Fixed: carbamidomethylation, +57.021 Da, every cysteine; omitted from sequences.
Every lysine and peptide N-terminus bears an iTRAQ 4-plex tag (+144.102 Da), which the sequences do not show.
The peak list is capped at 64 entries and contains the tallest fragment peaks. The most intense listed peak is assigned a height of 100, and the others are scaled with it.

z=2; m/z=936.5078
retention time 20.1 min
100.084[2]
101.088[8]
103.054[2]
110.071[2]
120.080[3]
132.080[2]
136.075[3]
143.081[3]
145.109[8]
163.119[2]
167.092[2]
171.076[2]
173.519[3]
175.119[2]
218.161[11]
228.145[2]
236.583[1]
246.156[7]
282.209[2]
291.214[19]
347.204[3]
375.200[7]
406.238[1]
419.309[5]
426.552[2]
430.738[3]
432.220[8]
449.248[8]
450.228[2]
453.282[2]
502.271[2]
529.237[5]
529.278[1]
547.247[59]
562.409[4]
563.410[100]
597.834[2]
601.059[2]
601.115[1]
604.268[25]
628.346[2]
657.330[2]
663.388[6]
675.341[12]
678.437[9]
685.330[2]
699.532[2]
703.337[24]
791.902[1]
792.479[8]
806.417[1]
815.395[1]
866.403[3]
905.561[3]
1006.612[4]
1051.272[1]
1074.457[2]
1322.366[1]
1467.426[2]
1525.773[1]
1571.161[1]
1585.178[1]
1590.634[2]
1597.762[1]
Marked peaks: y1 +K 291.214, y2 +K 563.410, y3 +D 678.437, y4 +N 792.479, y5 +L 905.561, y6 +T 1006.612, y9++ +GVY 663.388, b1 +T 246.156, b2 +E 375.200, b3 +G 432.220, b4 +D 547.247, b5 +G 604.268, b6 +V 703.337, b7 +Y 866.403, b4-H2O 529.237, b6-H2O 685.330, a1 218.161, a2 347.204, a6 675.341, int NDK 502.271, imm(Y) 136.075, intact tag 145.109
Suggested sequence: TEGDGVYTLNDKK (confidence 99%)
Mods: only the fixed ones
Molecular formula: C73[13C]9H134N19[15N]3O27
Calculated mass: 1871.0002 Da
Mass error: +0.5 ppm
Matched intensity: 78%
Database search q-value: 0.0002

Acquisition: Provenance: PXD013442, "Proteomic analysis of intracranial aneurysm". Sample species: Homo sapiens. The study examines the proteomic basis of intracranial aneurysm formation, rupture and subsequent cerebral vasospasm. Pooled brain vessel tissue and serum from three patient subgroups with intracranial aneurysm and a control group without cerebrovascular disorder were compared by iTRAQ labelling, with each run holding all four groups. Recorded for this sample: material: brain vessel tissue; groups in itraq mix: control and three intracranial aneurysm subgroups (pooled). The digest was prepared with trypsin. The peptide ions were fragmented by HCD; the mass spectrometer was LTQ Orbitrap.